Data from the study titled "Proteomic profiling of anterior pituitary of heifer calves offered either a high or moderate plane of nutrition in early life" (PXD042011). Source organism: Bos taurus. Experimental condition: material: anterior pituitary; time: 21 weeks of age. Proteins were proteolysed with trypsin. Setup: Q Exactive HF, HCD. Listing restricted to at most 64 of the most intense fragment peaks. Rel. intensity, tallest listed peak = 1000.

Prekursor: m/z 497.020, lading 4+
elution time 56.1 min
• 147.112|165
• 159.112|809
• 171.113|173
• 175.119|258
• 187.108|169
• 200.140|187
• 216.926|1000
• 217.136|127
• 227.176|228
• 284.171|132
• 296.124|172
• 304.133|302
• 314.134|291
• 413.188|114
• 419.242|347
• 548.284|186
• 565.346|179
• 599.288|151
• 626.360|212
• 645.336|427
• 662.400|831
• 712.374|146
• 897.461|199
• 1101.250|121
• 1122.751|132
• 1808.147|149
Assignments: y1 (147.11), y2 (284.17), y5 (565.35), y6 (662.40), b2 (187.11), b5 (599.29), b6 (712.37), b8 (897.46), a2 (159.11), internal PTD-18 (296.12), internal PTD (314.13), internal PAIH (419.24)
Top candidate: SVFHQLANLPTDPPAIHK 0.90
Bond coverage: 8 of 17
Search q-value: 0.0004
Source protein: HID1 domain containing (HID1, A0AAF6DLN3)
Organism: Bos taurus
Residues the ladder does not order: S1-V2, F3-Q5, A7-N8, L9-D12, P14-I16